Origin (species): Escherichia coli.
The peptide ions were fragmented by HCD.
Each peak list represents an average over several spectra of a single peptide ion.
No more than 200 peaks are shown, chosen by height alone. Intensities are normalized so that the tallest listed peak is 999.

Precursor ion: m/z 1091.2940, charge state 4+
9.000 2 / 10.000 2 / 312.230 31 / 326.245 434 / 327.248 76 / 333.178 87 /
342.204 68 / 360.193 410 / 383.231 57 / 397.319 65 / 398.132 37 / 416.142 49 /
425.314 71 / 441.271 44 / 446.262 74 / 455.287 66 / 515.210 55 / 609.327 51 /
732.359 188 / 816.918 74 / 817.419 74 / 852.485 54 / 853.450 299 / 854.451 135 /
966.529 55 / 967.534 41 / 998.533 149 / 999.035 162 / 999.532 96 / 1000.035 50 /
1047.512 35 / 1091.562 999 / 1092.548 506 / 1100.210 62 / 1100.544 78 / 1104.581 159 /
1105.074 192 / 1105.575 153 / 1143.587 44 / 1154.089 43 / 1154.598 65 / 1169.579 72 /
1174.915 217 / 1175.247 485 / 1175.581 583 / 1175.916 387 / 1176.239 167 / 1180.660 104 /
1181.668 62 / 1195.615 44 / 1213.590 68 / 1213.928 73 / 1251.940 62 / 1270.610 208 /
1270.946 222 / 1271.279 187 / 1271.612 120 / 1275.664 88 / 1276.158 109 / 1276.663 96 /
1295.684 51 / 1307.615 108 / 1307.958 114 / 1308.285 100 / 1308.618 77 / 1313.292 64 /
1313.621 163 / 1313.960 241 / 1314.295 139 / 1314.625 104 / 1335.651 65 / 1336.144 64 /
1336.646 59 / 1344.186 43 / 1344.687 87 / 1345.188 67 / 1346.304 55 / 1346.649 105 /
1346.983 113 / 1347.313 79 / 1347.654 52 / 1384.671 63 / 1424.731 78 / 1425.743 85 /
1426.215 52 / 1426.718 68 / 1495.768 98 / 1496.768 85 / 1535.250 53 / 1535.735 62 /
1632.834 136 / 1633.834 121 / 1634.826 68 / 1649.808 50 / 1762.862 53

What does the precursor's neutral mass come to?
The expression (m/z − 1.00728) × 4 evaluates to 4361.147 Da.

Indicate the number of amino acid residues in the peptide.
Peptide length = 39 residues.

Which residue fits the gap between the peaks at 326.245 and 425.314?
Observed difference: 99.069. Matching residue: valine (V). Residue mass: 99.068.

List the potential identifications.
1. VLLVEGNDPQGTASMYHGWVPDLHIHAEDTLLPFYLGEK, 99%

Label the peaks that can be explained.
  326.245 b3
  327.248 b3 isotope
  333.178 y3
  342.204 int. LVE
  397.319 a4
  416.142 int. EGND
  425.314 b4
  446.262 y4
  455.287 int. LLVE
  609.327 y5
  816.918 y14++
  817.419 y14++ isotope
  853.450 y7
  854.451 y7 isotope
  966.529 y8
  967.534 y8 isotope
  998.533 y17++
  999.035 y17++ isotope
  999.532 y17++ 2nd isotope
  1000.035 y17++ 3rd isotope
  1104.581 y19++
  1105.074 y19++ isotope
  1105.575 y19++ 2nd isotope
  1174.915 y31+++
  1175.247 y31+++ isotope
  1175.581 y31+++ 2nd isotope
  1175.916 y31+++ 3rd isotope
  1180.660 y10
  1181.668 y10 isotope
  1251.940 b34+++
  1275.664 y22++
  1276.158 y22++ isotope
  1276.663 y22++ 2nd isotope
  1295.684 y11
  1313.292 y35+++
  1313.621 y35+++ isotope
  1313.960 y35+++ 2nd isotope
  1314.295 y35+++ 3rd isotope
  1344.186 y23++
  1344.687 y23++ isotope
  1345.188 y23++ 2nd isotope
  1346.304 y36+++
  1346.649 y36+++ isotope
  1346.983 y36+++ 2nd isotope
  1347.313 y36+++ 3rd isotope
  1424.731 y12
  1425.743 y12 isotope
  1495.768 y13
  1496.768 y13 isotope
  1632.834 y14
  1633.834 y14 isotope
  1634.826 y14 2nd isotope

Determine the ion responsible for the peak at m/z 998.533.
At m/z 998.533 the ion is y17++, which denotes the last 17 residues (LHIHAEDTLLPFYLGEK), charge 2+.

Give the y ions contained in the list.
y3, y4, y5, y7, y8, y10, y11, y12, y13, y14, y17, y19, y22, y23, y31, y35 and y36.